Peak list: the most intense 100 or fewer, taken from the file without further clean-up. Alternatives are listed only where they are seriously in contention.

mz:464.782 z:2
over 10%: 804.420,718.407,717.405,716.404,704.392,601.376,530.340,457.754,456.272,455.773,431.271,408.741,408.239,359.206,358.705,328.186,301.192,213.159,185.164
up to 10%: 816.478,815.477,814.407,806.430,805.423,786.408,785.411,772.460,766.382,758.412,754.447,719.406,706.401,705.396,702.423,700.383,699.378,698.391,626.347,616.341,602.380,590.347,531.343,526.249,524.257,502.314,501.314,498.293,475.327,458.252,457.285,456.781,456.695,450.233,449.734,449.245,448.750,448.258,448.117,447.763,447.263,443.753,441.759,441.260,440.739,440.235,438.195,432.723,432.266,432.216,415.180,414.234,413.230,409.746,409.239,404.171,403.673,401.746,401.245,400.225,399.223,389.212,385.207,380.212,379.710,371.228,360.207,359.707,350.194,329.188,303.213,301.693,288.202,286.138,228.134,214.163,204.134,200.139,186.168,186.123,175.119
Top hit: IVDAVQKR 99%
Modified residues: none | Backbone bonds with an ion: 7 of 7 | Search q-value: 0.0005 | Neutral mass: 927.549 Da
Interpreted peaks: 175.119 is y1+, 185.164 is a2+, 186.168 is a2+ M+1, 200.139 is int VQ-CO, 213.159 is b2+, 214.163 is b2+ M+1, 228.134 is int VQ, 286.138 is int VDA, 301.192 is y5++, 301.693 is y5++ M+1, 303.213 is y2+, 328.186 is b3+, 329.188 is b3+ M+1, 350.194 is y6-NH3++, 358.705 is y6++, 359.206 is y6++ M+1, 359.707 is y6++ M+2, 360.207 is y6++ M+3, 371.228 is a4+, 385.207 is int VDAV, 399.223 is b4+, 400.225 is b4+ M+1, 408.239 is y7++, 408.741 is y7++ M+1, 431.271 is y3+, 455.773 is precursor-H2O++, 456.272 is precursor-H2O++ M+1, 498.293 is b5+, 530.340 is y4+, 531.343 is y4+ M+1, 601.376 is y5+, 602.380 is y5+ M+1, 626.347 is b6+, 698.391 is y6-H2O+, 699.378 is y6-NH3+, 700.383 is y6-NH3+ M+1, 716.404 is y6+, 717.405 is y6+ M+1, 718.407 is y6+ M+2, 719.406 is y6+ M+3, 754.447 is b7+, 815.477 is y7+, 816.478 is y7+ M+1

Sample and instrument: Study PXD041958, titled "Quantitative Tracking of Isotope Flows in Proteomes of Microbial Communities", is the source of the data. Recorded for this sample: organism: acid mine drainage microbial community; material: biofilm; time: time point 0; setting: laboratory bioreactor, 40 °C, aerobic. The enzyme used for digestion was trypsin. These are CID spectra acquired on LTQ Orbitrap Velos.